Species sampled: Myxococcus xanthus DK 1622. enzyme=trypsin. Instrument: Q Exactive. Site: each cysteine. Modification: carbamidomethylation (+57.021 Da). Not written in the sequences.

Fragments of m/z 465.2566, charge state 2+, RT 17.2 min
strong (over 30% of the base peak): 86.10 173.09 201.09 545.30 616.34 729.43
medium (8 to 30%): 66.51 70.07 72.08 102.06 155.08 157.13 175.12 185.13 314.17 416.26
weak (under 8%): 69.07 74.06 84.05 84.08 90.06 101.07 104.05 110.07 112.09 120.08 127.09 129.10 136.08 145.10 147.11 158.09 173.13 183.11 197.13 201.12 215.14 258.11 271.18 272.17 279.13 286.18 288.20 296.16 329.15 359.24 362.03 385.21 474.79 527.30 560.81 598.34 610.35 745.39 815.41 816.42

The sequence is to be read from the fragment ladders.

The precursor is at m/z 465.2566, its charge is 2+, and its neutral mass is 928.499 Da.

For the y series, read from the C-terminus and start from water plus a proton (19.018):
y1 175.12: +156.10 = R
y2 288.20: +113.08 = L/I
y3 359.24: +71.04 = A
y4 416.26: +57.02 = G
y5 545.30: +129.04 = E
y6 616.34: +71.04 = A
y7 729.43: +113.09 = L/I
From the last y ion up to MH+: 200.08 = maybe A + E; order not shown

The b series is read from the N-terminus and starts from a proton (1.007):
b2 201.09: +200.08 = maybe A + E; order not shown
b3 314.17: +113.08 = L/I
b4 385.21: +71.04 = A

These steps get as far as {200.08}LAEGALR, leaving the gaps open. Each L may be isoleucine.

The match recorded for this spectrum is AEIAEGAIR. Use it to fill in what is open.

The gap of 200.08 is AE, calculated 200.080.
Calculated mass 928.498 Da; observed 928.499 Da.

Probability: 99%
Peak labels: y1+ at 175.12; y2+ at 288.20; y3+ at 359.24; y4+ at 416.26; y5+ at 545.30; y6+ at 616.34; y7+ at 729.43; b2+ at 201.09; b3+ at 314.17; b4+ at 385.21; y1-NH3+ at 158.09; y2-NH3+ at 271.18; y5-H2O+ at 527.30; b3-H2O+ at 296.16; a2+ at 173.09; a3+ at 286.18; internal IA-CO at 157.13; internal IA at 185.13; internal AEG at 258.11; internal AEGA at 329.15; imm. E-H2O at 84.05; imm. L/I at 86.10; imm. E at 102.06; imm. R-NH3 at 112.09